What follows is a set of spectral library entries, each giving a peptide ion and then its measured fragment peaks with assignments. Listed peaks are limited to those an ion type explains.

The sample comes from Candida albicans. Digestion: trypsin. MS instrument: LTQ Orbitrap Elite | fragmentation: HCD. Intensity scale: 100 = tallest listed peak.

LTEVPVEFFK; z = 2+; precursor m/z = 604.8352
x=102.0560 y=21 "Imm-E"
x=120.0816 y=42 "Imm-F"
x=129.1031 y=21 "y1-18"
x=147.1138 y=22 "y1"
x=187.1452 y=57 "a2"
x=197.1297 y=93 "b2-18"
x=215.1403 y=89 "b2"
x=231.0983 y=27 "int(TE)"
x=249.1246 y=12 "int(EF-28)"
x=277.1198 y=28 "int(EF)"
x=294.1827 y=18 "y2"
x=326.1728 y=99 "b3-18"
x=344.1835 y=20 "b3"
x=383.7131 y=11 "y6(2+)"
x=441.2520 y=26 "y3"
x=473.2423 y=30 "int(PVEF)"
x=570.2959 y=19 "y4"
x=766.4178 y=100 "y6"
x=865.4848 y=15 "y7"
x=994.5310 y=17 "y8"
Posterior probability: 99%